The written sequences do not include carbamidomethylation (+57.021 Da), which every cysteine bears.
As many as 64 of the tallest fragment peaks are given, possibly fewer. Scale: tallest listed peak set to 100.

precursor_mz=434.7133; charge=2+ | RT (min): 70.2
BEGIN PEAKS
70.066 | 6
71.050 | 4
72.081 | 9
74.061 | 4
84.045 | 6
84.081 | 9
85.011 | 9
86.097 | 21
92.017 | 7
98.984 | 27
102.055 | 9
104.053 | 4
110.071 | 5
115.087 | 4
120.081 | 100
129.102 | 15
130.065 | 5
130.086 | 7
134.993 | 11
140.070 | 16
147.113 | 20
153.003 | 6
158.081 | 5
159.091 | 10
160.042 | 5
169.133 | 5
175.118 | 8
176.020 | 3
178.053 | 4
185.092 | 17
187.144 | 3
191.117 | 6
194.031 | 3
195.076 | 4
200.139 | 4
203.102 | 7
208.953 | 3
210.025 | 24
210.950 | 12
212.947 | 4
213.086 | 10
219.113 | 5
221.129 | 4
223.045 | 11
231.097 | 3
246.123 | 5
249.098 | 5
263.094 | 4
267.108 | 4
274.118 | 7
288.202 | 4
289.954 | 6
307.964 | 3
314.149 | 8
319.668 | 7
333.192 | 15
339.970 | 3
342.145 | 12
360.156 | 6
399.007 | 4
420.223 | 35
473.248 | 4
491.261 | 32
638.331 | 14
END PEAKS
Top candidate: ETFASWK
Match confidence: 99%
Modified residues: none; Monoisotopic mass: 867.4127 Da; Share of listed intensity explained: 53%; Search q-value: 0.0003; Source protein: Methylmalonate-semialdehyde dehydrogenase [acylating] (mmsA, P28810); Location: 53-59
Marked peaks: 120.081 (F immonium); 420.223 (y(3)); 491.261 (y(4)); 147.113 (y(1)); 333.192 (y(2)); 129.102 (y(1)-18); 638.331 (y(5)); 159.091 (W immonium); 213.086 (b(2)-18); 102.055 (a(1)); 84.081 (K-17 immonium); 203.102 (a(2)); 274.118 (internal SW); 130.086 (y(1)-17); 319.668 (y(5)^2); 191.117 (internal FA-28); 84.045 (E-18 immonium); 360.156 (b(3)-18); 246.123 (internal SW-28); 219.113 (internal FA); 473.248 (y(4)-18); 74.061 (T immonium); 231.097 (b(2))

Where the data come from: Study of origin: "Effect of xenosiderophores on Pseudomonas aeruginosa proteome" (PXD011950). Material from Pseudomonas aeruginosa PAO1 was analysed. Recorded for this sample: strain: PAO1; material: cell lysate; medium: iron-starvation medium. Peptides were generated by digestion with trypsin. Instrument of acquisition: Q Exactive.